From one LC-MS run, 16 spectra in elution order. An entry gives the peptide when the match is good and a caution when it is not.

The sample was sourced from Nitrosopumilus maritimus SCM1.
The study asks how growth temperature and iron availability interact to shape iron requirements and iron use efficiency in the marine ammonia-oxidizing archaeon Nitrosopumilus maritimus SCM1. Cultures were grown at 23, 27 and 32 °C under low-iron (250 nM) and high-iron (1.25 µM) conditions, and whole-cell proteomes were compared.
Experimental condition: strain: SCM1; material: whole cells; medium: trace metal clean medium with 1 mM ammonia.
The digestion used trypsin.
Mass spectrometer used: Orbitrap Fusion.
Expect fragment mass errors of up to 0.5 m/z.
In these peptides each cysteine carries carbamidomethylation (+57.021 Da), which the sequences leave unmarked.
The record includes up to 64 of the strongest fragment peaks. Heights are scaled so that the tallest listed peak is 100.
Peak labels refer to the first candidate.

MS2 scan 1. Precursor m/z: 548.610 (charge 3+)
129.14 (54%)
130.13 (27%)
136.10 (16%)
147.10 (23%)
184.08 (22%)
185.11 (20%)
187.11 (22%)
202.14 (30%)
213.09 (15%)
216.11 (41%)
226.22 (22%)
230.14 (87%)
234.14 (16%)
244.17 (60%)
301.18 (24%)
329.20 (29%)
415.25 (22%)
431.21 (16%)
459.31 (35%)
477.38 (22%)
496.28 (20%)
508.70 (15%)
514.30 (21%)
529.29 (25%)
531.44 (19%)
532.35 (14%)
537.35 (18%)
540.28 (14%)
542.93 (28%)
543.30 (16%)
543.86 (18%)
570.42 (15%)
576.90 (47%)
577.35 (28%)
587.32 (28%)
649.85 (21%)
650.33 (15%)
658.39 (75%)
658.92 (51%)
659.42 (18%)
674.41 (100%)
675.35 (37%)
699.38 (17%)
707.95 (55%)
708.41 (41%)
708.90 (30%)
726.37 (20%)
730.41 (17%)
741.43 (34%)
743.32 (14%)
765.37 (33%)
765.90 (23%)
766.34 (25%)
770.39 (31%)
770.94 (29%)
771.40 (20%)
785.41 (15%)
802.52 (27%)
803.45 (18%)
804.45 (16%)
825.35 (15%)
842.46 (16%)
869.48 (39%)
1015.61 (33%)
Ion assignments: 147.10 (y1), 244.17 (y2), 459.31 (y4), 587.32 (y5), 674.41 (y6), 802.52 (y7), 1015.61 (y9), 576.90 (y10(2+)), 658.39 (y11(2+)), 707.95 (y12(2+)), 765.37 (y13(2+)), 230.14 (b2), 329.20 (b3), 743.32 (b6), 842.46 (b7), 529.29 (b9(2+)), 129.14 (y1-H2O), 226.22 (y2-H2O), 785.41 (y7-NH3), 213.09 (b2-NH3), 726.37 (b6-NH3), 202.14 (a2), 301.18 (a3), 542.93 (p-H2O(3+)), 136.10 (imm Y), 675.35 (y6 isotope), 803.45 (y7 isotope)
ID: NDVYHNVQSQSKPK - secure
Calculated mass: 1642.8063 Da
Species: Nitrosopumilus maritimus

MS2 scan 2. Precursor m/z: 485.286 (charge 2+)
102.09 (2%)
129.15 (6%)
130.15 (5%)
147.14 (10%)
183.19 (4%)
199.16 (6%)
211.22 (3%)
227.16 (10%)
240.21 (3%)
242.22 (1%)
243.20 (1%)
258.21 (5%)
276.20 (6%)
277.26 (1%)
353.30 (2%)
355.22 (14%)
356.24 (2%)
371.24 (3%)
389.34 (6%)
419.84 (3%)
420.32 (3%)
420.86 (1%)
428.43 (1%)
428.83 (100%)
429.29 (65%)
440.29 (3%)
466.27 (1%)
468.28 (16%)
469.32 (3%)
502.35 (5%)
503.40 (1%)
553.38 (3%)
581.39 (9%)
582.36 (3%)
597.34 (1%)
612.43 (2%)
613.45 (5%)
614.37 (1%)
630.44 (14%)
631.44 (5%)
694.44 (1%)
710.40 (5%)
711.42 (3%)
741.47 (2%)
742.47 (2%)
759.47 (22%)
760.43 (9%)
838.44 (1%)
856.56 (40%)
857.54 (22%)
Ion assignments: 147.14 (y1), 276.20 (y2), 389.34 (y3), 502.35 (y4), 630.44 (y5), 759.47 (y6), 856.56 (y7), 428.83 (y7(2+)), 211.22 (b2), 468.28 (b4), 581.39 (b5), 694.44 (b6), 129.15 (y1-H2O), 258.21 (y2-H2O), 612.43 (y5-H2O), 613.45 (y5-NH3), 741.47 (y6-H2O), 183.19 (a2), 440.29 (a4), 553.38 (a5), 469.32 (b4 isotope), 503.40 (y4 isotope), 582.36 (b5 isotope), 614.37 (y5-NH3 isotope), 631.44 (y5 isotope), 760.43 (y6 isotope), 857.54 (y7 isotope)
ID: IPEQIIEK - secure
Calculated mass: 968.5542 Da
Species: Nitrosopumilus maritimus

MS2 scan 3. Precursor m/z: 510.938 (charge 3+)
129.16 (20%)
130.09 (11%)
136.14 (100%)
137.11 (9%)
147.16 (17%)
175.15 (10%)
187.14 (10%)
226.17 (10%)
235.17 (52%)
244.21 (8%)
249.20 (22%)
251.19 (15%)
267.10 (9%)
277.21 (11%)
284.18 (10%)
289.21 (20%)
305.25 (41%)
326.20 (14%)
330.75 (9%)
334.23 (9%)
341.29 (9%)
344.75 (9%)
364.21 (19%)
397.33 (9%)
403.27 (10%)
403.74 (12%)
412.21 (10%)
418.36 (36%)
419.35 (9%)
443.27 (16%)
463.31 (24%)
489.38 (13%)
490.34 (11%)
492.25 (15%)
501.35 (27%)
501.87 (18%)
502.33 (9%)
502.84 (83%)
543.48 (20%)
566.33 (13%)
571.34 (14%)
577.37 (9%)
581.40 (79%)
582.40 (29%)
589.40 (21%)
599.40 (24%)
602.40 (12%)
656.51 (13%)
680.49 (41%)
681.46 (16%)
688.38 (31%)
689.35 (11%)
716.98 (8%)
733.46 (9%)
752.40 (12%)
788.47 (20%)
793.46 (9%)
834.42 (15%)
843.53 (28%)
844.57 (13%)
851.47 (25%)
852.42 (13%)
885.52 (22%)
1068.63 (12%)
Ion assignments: 147.16 (y1), 305.25 (y3), 418.36 (y4), 581.40 (y5), 680.49 (y6), 843.53 (y7), 1068.63 (y9), 599.40 (y10(2+)), 334.23 (b3), 463.31 (b4), 688.38 (b6), 344.75 (b6(2+)), 851.47 (b7), 129.16 (y1-H2O), 136.14 (imm Y), 419.35 (y4 isotope), 582.40 (y5 isotope), 681.46 (y6 isotope), 689.35 (b6 isotope), 844.57 (y7 isotope), 852.42 (b7 isotope)
ID: VPHEPQYVYIGTK - secure
Calculated mass: 1529.7878 Da
Species: Nitrosopumilus maritimus

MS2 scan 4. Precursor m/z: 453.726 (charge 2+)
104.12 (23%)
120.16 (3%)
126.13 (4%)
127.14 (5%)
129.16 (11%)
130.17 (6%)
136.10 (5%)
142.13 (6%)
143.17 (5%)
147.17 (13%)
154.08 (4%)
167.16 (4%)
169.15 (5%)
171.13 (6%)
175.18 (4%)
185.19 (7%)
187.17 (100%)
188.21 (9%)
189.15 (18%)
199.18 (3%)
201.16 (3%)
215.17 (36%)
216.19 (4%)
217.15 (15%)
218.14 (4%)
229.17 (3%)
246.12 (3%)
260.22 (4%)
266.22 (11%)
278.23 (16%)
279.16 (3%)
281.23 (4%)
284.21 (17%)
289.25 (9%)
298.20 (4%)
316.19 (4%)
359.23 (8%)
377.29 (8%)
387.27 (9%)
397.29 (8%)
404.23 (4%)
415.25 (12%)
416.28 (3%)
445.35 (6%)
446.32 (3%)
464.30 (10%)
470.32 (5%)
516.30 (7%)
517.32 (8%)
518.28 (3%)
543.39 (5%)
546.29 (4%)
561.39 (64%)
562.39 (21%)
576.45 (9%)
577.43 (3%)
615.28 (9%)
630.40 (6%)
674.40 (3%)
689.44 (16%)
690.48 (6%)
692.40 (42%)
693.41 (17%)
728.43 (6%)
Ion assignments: 147.17 (y1), 278.23 (y2), 377.29 (y3), 464.30 (y4), 561.39 (y5), 692.40 (y6), 215.17 (b2), 129.16 (y1-H2O), 260.22 (y2-H2O), 359.23 (y3-H2O), 543.39 (y5-H2O), 674.40 (y6-H2O), 387.27 (y7-H2O(2+)), 187.17 (a2), 415.25 (a4), 104.12 (imm M), 562.39 (y5 isotope), 693.41 (y6 isotope)
ID: DVMPSVMK - secure
Calculated mass: 905.4351 Da
Species: Nitrosopumilus maritimus

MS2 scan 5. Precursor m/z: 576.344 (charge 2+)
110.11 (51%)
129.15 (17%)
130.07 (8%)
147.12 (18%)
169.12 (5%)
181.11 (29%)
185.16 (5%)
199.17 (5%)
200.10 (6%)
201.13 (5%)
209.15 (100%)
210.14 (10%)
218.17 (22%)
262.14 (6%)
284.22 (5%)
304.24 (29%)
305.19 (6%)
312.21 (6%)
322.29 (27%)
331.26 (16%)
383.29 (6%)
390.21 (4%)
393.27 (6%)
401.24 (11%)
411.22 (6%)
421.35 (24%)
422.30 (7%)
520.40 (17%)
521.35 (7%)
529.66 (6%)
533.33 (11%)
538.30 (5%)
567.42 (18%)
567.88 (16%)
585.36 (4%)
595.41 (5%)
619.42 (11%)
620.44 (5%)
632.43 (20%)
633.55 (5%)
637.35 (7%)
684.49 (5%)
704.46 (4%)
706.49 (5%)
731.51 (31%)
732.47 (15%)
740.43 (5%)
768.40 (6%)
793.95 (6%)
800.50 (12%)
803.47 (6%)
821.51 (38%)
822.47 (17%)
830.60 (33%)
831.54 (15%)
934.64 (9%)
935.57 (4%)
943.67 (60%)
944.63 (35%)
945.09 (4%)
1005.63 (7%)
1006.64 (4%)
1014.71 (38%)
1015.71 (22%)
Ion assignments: 147.12 (y1), 218.17 (y2), 331.26 (y3), 533.33 (y5), 632.43 (y6), 731.51 (y7), 830.60 (y8), 943.67 (y9), 1014.71 (y10), 209.15 (b2), 322.29 (b3), 421.35 (b4), 520.40 (b5), 619.42 (b6), 706.49 (b7), 821.51 (b8), 934.64 (b9), 1005.63 (b10), 129.15 (y1-H2O), 304.24 (b3-H2O), 803.47 (b8-H2O), 181.11 (a2), 393.27 (a4), 567.42 (p-H2O(2+)), 422.30 (b4 isotope), 521.35 (b5 isotope), 620.44 (b6 isotope), 633.55 (y6 isotope), 732.47 (y7 isotope), 822.47 (b8 isotope), 831.54 (y8 isotope), 935.57 (b9 isotope), 944.63 (y9 isotope), 1006.64 (b10 isotope), 1015.71 (y10 isotope)
ID: HALVVVSDIAK - secure
Calculated mass: 1150.6710 Da
Species: Nitrosopumilus maritimus

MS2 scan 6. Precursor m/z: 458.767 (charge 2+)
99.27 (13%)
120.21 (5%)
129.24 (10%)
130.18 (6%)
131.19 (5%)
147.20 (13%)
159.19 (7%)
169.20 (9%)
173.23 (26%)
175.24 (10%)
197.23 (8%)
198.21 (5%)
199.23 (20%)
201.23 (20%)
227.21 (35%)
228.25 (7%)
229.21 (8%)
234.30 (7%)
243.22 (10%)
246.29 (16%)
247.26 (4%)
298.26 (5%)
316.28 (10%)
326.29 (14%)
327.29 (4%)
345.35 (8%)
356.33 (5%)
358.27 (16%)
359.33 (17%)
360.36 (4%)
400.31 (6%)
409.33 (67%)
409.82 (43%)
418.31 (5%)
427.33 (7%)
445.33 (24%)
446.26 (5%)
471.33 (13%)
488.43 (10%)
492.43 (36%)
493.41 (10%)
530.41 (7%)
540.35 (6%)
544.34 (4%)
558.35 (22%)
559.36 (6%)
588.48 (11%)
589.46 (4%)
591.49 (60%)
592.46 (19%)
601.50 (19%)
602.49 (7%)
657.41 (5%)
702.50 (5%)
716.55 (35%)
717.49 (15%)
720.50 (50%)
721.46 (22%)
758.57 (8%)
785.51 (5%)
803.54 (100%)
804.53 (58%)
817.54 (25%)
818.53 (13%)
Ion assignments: 175.24 (y1), 246.29 (y2), 345.35 (y3), 492.43 (y4), 591.49 (y5), 720.50 (y6), 817.54 (y7), 409.33 (y7(2+)), 197.23 (b2), 326.29 (b3), 229.21 (y2-NH3), 702.50 (y6-H2O), 169.20 (a2), 298.26 (a3), 120.21 (imm F), 493.41 (y4 isotope), 592.46 (y5 isotope), 721.46 (y6 isotope), 818.53 (y7 isotope)
ID: VPEVFVAR - secure
Calculated mass: 915.5178 Da
Species: Nitrosopumilus maritimus

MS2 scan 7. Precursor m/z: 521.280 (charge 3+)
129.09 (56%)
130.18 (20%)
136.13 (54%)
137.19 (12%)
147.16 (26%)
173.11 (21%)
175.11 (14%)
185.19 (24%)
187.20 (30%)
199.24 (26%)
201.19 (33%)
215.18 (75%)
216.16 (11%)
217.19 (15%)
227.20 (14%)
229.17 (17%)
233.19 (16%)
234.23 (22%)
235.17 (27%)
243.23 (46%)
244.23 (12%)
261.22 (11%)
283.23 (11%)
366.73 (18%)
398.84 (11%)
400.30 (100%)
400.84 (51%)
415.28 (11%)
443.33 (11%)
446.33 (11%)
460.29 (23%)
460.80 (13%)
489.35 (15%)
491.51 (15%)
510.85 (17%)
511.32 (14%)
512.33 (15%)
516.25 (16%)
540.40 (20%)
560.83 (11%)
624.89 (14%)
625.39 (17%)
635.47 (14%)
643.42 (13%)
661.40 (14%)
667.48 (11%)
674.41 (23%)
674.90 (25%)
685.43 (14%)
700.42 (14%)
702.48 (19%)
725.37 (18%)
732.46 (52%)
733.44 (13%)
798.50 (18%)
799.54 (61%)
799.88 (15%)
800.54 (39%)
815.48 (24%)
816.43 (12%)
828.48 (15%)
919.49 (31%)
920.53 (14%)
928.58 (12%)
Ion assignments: 175.11 (y1), 919.49 (y8), 460.29 (y8(2+)), 510.85 (y9(2+)), 624.89 (y11(2+)), 674.41 (y12(2+)), 215.18 (b2), 443.33 (b4), 643.42 (b6), 187.20 (a2), 920.53 (y8 isotope)
ID: LTVEVTPEKGFGER - secure
Calculated mass: 1560.8148 Da
Species: Nitrosopumilus maritimus

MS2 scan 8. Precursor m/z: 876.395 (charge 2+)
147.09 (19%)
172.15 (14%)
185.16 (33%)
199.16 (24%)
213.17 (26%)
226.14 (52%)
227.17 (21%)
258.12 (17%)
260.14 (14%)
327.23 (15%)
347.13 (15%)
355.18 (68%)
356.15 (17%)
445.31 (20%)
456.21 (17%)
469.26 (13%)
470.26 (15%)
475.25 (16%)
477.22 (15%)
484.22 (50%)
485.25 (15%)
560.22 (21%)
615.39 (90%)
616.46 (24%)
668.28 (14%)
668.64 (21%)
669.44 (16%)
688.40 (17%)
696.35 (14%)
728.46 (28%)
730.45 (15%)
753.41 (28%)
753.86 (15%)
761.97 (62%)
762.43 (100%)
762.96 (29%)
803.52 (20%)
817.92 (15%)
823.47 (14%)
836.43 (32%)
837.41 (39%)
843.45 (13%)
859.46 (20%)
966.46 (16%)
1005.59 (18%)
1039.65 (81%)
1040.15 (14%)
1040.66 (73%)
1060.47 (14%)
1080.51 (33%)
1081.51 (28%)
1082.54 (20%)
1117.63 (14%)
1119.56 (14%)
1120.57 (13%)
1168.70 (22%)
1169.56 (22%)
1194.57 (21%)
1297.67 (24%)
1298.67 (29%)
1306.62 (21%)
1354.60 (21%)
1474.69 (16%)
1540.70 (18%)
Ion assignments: 147.09 (y1), 477.22 (y4), 836.43 (y7), 1080.51 (y9), 213.17 (b2), 258.12 (y2-H2O), 185.16 (a2), 1081.51 (y9 isotope)
ID: VLGECIDEPFDNSEK - probable
Calculated mass: 1750.7720 Da
Species: Nitrosopumilus maritimus

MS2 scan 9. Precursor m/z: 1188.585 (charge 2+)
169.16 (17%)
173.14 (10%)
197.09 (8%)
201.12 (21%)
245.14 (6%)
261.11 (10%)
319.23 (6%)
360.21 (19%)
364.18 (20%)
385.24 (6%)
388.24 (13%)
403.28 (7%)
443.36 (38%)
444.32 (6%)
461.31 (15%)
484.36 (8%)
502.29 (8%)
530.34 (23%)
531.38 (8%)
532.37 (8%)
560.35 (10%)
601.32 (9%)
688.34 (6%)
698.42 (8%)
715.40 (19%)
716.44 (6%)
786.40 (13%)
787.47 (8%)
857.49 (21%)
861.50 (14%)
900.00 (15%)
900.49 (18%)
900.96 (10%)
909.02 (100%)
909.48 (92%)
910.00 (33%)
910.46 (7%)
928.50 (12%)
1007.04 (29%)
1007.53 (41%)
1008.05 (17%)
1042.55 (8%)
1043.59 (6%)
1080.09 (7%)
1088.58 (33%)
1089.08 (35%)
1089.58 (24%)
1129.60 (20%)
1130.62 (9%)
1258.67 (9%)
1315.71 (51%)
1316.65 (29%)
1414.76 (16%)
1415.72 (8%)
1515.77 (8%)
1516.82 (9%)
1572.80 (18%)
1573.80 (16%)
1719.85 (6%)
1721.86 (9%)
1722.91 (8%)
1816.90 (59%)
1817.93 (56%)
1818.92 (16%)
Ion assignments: 443.36 (y4), 530.34 (y5), 601.32 (y6), 715.40 (y7), 857.49 (y9), 928.50 (y10), 1042.55 (y11), 1129.60 (y12), 1258.67 (y13), 1315.71 (y14), 1414.76 (y15), 1515.77 (y16), 1572.80 (y17), 1719.85 (y18), 1816.90 (y19), 909.02 (y19(2+)), 1007.04 (y21(2+)), 1088.58 (y22(2+)), 201.12 (b2), 364.18 (b3), 461.31 (b4), 560.35 (b5), 861.50 (b8), 698.42 (y7-NH3), 900.00 (y19-H2O(2+)), 173.14 (a2), 786.40 (y8 or b7-H2O), 531.38 (y5 isotope), 716.44 (y7 isotope), 1130.62 (y12 isotope), 1316.65 (y14 isotope), 1415.72 (y15 isotope), 1817.93 (y19 isotope)
ID: TVYPVPFGTVGESNAAANASPNGR - secure
Calculated mass: 2375.1506 Da
Species: Nitrosopumilus maritimus

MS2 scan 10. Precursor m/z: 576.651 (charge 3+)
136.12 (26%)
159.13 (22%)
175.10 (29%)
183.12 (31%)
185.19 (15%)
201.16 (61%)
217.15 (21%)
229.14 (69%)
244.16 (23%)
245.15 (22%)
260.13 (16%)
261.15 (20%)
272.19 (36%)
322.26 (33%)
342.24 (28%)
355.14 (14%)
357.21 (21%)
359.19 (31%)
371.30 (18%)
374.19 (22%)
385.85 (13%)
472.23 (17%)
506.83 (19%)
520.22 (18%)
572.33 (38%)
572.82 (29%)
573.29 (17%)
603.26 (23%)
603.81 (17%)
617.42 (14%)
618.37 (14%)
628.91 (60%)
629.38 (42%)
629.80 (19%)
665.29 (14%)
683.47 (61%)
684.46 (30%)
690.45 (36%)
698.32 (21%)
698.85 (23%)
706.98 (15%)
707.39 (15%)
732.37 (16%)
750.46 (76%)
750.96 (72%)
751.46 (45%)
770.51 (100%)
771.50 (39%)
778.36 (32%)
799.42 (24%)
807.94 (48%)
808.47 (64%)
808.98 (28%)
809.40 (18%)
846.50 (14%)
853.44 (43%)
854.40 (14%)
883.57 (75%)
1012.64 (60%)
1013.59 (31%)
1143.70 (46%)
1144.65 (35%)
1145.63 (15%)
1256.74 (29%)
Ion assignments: 175.10 (y1), 272.19 (y2), 371.30 (y3), 683.47 (y6), 342.24 (y6(2+)), 770.51 (y7), 385.85 (y7(2+)), 883.57 (y8), 1012.64 (y9), 506.83 (y9(2+)), 1143.70 (y10), 1256.74 (y11), 628.91 (y11(2+)), 706.98 (y13(2+)), 750.46 (y14(2+)), 807.94 (y15(2+)), 229.14 (b2), 472.23 (b5), 355.14 (b4-H2O), 201.16 (a2), 684.46 (y6 isotope), 771.50 (y7 isotope), 1013.59 (y9 isotope), 1144.65 (y10 isotope)
ID: IDSGVLMEISPSKVPR - secure
Calculated mass: 1726.9288 Da
Species: Nitrosopumilus maritimus

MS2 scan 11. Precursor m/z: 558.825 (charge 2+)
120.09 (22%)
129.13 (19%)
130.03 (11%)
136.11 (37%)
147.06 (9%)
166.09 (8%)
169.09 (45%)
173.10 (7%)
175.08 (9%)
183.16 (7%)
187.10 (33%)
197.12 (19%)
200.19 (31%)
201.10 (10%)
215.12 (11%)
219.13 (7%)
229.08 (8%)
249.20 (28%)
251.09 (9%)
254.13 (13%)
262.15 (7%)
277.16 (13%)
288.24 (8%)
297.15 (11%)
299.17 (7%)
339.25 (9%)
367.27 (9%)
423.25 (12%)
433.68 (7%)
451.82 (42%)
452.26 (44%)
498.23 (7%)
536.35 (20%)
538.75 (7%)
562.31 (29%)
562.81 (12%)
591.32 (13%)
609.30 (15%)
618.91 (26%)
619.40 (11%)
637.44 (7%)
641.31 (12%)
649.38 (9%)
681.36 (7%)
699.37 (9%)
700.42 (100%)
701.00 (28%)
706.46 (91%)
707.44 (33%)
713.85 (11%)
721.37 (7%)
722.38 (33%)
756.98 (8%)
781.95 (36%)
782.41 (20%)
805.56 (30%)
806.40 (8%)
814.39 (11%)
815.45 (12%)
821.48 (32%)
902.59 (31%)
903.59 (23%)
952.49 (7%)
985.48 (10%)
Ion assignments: 175.08 (y1), 423.25 (y3), 536.35 (y4), 649.38 (y5), 706.46 (y6), 805.56 (y7), 902.59 (y8), 452.26 (y8(2+)), 215.12 (b2), 197.12 (b2-H2O), 187.10 (a2), 120.09 (imm F), 707.44 (y6 isotope), 806.40 (y7 isotope)
ID: DVPVGIITFR - secure
Calculated mass: 1115.6339 Da
Species: Nitrosopumilus maritimus

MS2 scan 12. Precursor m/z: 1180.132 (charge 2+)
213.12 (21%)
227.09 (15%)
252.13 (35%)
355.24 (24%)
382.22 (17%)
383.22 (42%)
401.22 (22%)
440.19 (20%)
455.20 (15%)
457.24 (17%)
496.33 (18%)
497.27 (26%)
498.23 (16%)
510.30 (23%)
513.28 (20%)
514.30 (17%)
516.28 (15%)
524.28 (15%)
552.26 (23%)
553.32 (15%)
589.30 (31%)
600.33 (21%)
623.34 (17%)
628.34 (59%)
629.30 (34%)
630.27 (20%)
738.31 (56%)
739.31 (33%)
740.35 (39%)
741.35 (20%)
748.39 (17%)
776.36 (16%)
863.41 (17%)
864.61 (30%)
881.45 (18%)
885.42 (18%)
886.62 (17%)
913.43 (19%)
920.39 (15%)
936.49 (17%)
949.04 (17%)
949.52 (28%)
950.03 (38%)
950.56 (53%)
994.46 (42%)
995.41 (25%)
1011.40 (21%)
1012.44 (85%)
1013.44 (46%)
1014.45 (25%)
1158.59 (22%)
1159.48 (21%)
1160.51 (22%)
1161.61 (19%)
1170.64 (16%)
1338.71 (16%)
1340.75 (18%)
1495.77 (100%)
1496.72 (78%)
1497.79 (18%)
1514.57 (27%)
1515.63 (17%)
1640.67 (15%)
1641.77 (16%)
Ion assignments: 401.22 (y3), 516.28 (y4), 1495.77 (y12), 748.39 (y12(2+)), 864.61 (b8), 1338.71 (b12), 383.22 (y3-H2O), 440.19 (a4), 1496.72 (y12 isotope)
ID: LKPEIGLIPYVDFEDNDILR - probable
Calculated mass: 2358.2471 Da
Species: Nitrosopumilus maritimus

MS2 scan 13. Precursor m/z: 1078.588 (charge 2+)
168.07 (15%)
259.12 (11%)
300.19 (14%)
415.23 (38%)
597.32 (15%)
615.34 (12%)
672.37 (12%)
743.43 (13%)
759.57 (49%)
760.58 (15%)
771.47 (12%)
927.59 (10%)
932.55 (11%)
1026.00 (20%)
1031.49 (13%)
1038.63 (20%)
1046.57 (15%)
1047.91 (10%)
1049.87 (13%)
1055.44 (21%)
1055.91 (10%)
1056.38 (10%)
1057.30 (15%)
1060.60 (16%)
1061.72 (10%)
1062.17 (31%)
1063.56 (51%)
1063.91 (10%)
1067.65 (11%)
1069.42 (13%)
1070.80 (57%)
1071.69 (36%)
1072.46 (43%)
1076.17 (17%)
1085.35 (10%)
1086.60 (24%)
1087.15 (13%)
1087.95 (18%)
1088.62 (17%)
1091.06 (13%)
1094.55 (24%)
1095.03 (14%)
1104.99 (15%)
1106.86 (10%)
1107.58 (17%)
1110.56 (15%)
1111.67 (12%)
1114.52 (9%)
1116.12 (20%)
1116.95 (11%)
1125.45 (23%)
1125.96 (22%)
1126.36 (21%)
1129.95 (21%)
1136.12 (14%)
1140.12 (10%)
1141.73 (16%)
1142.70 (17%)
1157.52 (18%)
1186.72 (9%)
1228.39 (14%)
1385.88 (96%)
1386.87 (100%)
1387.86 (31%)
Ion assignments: 759.57 (y7), 1070.80 (y10), 1141.73 (y11), 1385.88 (y13), 771.47 (b8), 1086.60 (b11), 743.43 (a8), 760.58 (y7 isotope), 1071.69 (y10 isotope), 1386.87 (y13 isotope)
ID: GVPSDDSLPFAPTIPGVLFVK - probable
Calculated mass: 2155.1565 Da
Species: Nitrosopumilus maritimus

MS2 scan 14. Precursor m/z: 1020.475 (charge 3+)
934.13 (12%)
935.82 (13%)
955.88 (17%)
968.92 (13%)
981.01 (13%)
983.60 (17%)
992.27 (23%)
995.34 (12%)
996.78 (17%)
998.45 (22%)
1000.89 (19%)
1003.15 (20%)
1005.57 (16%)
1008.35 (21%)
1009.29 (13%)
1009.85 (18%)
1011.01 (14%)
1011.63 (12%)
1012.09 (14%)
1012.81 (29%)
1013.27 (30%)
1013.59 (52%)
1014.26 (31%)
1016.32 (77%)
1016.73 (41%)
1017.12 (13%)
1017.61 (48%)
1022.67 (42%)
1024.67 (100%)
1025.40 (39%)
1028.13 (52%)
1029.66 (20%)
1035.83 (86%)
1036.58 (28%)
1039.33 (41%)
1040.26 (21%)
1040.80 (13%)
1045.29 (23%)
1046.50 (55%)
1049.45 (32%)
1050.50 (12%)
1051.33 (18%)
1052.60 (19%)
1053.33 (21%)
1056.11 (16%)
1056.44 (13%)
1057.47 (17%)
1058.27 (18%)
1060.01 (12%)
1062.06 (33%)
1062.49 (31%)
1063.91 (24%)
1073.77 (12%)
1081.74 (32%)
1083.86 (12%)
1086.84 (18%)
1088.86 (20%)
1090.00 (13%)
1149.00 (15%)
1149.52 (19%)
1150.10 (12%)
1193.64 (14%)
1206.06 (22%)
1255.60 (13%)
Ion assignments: 1016.32 (y9), 934.13 (y17(2+)), 1149.00 (y21(2+)), 1193.64 (b11), 1022.67 (b19(2+)), 998.45 (y18(2+) or y9-H2O)
ID: AMNSFVIGMLEQVYGQGAFEHCGGVETK - uncertain

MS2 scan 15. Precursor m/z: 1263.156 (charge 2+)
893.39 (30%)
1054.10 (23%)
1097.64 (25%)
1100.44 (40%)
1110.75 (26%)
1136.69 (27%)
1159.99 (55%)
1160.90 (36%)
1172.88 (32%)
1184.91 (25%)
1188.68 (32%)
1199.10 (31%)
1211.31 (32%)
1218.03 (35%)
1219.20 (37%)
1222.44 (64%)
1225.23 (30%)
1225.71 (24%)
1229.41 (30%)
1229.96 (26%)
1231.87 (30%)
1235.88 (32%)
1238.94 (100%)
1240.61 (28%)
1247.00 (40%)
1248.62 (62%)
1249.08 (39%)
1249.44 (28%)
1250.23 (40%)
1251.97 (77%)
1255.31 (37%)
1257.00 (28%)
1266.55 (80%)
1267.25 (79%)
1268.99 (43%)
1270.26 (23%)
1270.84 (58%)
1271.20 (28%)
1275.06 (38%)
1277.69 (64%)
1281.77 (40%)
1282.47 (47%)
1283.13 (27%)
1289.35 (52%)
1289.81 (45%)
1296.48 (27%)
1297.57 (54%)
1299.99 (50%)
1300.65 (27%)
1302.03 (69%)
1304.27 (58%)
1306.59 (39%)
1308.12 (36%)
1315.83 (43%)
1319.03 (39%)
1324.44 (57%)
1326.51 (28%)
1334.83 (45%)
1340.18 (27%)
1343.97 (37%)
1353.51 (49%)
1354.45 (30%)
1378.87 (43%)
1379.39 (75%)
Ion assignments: 1248.62 (y12), 1277.69 (b12)
ID: QALLCGVTSLFSDPIDVVSVGGYK - uncertain

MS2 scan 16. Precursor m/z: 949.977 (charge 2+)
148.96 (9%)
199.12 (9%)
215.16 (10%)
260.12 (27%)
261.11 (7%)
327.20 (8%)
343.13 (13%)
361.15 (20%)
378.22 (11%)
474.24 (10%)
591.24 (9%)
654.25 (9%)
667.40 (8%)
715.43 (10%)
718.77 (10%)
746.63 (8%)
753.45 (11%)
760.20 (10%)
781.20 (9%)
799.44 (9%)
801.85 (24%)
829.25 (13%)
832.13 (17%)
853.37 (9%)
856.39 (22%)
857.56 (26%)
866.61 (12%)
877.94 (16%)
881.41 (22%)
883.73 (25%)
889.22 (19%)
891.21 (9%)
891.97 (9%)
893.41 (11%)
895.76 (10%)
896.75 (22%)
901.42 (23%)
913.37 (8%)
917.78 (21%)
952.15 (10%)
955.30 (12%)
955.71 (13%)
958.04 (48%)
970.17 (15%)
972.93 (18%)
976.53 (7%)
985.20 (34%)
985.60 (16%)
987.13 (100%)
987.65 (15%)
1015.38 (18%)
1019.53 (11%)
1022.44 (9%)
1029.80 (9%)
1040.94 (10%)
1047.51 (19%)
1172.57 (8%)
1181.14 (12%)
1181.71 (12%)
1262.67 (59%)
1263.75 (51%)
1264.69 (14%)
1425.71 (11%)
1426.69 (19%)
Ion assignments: 1262.67 (y10), 1425.71 (y11), 260.12 (b2), 361.15 (b3), 474.24 (b4), 985.60 (y8-NH3), 343.13 (b3-H2O), 1263.75 (y10 isotope)
ID: MQTLYPYFLYDLFGK - probable
Calculated mass: 1897.9324 Da
Species: Nitrosopumilus maritimus